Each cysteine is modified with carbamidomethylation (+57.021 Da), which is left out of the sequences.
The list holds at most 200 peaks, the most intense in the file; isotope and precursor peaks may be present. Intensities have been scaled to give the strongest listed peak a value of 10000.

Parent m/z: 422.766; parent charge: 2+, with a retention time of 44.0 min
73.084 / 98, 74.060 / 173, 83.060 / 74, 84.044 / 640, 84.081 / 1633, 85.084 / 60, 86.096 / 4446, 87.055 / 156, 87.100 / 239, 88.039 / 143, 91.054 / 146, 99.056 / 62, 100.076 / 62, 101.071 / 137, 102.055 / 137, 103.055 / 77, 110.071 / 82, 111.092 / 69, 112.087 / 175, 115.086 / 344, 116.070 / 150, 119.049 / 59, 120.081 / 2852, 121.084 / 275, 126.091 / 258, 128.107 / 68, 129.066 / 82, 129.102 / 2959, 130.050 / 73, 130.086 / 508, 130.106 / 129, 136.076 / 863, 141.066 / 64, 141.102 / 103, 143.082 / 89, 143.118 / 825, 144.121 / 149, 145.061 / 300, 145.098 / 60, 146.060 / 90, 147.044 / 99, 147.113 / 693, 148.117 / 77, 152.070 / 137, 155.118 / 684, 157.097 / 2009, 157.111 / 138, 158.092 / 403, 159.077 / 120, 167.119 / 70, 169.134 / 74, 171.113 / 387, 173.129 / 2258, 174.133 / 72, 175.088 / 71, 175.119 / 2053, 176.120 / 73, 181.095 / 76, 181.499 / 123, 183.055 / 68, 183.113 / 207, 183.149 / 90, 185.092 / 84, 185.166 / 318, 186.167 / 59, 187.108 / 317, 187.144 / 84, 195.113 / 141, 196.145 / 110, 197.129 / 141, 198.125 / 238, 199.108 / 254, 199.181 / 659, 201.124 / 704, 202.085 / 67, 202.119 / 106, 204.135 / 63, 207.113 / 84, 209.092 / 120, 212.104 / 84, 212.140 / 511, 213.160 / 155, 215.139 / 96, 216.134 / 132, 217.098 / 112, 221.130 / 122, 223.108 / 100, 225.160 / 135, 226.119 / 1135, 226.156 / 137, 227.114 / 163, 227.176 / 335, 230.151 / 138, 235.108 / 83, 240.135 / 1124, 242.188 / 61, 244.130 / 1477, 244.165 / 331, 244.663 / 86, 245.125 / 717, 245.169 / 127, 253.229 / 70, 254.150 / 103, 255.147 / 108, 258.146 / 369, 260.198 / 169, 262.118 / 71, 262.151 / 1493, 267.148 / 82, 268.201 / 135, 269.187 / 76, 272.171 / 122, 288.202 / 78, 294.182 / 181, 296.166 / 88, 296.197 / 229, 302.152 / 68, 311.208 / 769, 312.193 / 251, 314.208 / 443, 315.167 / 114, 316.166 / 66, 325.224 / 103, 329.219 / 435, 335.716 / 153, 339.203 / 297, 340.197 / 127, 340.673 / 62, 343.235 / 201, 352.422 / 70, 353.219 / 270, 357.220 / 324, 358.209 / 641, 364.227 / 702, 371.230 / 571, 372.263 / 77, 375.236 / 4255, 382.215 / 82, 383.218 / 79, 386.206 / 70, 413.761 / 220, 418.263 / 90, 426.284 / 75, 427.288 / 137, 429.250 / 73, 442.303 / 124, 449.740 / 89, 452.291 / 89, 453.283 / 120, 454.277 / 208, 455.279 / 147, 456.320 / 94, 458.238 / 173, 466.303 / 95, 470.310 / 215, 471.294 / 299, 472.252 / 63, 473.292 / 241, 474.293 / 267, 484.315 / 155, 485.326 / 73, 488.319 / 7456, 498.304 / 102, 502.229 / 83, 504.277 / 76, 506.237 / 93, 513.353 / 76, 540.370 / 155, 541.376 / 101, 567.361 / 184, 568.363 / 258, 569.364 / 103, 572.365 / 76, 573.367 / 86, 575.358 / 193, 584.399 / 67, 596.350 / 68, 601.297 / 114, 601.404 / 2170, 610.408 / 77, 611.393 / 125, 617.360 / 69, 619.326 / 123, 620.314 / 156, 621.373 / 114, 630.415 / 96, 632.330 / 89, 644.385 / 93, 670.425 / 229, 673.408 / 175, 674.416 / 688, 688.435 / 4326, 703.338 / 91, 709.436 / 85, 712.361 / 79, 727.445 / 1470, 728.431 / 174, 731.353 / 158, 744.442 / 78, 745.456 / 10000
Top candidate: VGSLLLSR, firm
Formula: C37H69N11O11 | Bonds covered: 7 of 7 | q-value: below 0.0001 | Source protein: tRNA 4-demethylwyosine synthase (AdoMet-dependent) (KIW84_060206, A0A9D4W1X3) | Position in protein: 128-135 | Stretches of unproven order: none
Annotated peaks: 175.12 = y_1; 262.15 = y_2; 375.24 = y_3; 488.32 = y_4; 244.66 = y_4²⁺; 601.40 = y_5; 688.44 = y_6; 745.46 = y_7; 157.10 = b_2; 244.13 = b_3; 158.09 = y_1-NH3; 245.13 = y_2-NH3; 358.21 = y_3-NH3; 470.31 = y_4-H2O; 471.29 = y_4-NH3; 335.72 = y_6-H2O²⁺; 727.45 = y_7-H2O; 728.43 = y_7-NH3; 364.23 = y_7-H2O²⁺; 226.12 = b_3-H2O; 339.20 = b_4-H2O; 452.29 = b_5-H2O; 129.10 = a_2; 216.13 = a_3; 413.76 = p-H2O²⁺; 145.06 = int. GS; 173.13 = int. SL-CO; 183.11 = int. SL-H2O; 199.18 = int. LL-CO; 201.12 = int. SL; 227.18 = int. LL; 240.14 = int. GSL-H2O; 258.15 = int. GSL; 296.20 = int. SLL-H2O; 314.21 = int. SLL; 371.23 = int. GSLL; 86.10 = imm. L/I; 112.09 = imm. R-NH3; 87.10 = imm. L/I iso1; 130.11 = a_2 iso1; 174.13 = int. SL-CO iso1

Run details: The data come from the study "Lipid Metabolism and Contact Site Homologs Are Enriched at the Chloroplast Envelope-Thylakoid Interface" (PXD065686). The biological source of the sample is Lathyrus oleraceus. Conditions of this sample: material: chloroplast membrane fraction; extract: sucrose gradient membrane fraction, in-gel tryptic digest. The protease here was trypsin. Instrument = Orbitrap Eclipse.